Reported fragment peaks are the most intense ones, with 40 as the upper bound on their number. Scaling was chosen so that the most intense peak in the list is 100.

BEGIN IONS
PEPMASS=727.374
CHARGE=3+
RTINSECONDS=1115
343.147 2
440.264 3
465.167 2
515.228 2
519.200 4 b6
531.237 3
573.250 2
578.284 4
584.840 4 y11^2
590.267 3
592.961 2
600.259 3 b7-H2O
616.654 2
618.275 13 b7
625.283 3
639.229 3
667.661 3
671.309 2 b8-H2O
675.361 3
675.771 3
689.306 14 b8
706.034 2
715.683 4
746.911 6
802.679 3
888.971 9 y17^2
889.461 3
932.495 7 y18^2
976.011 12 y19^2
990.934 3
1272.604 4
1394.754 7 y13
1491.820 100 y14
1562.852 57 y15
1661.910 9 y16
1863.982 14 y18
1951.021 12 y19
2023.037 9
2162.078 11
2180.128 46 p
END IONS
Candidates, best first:
1. SAASSDVAPPETDISKLPPAAR 0.90
PTMs: none | Molecular formula: C93H154N26O34 | Monoisotopic mass: 2179.1121 Da | Cleavages seen: 8 of 21 | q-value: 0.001 | Precursor neutral mass: 2179.100 Da

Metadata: Origin (species): Sus scrofa domesticus. Sample details: material: wound fluid from dressing; time: 24 hours post infection (day 1); extract: endogenous peptides (30 kDa filtrate). Proteolytic enzyme: trypsin. For these measurements the instrument was timsTOF HT.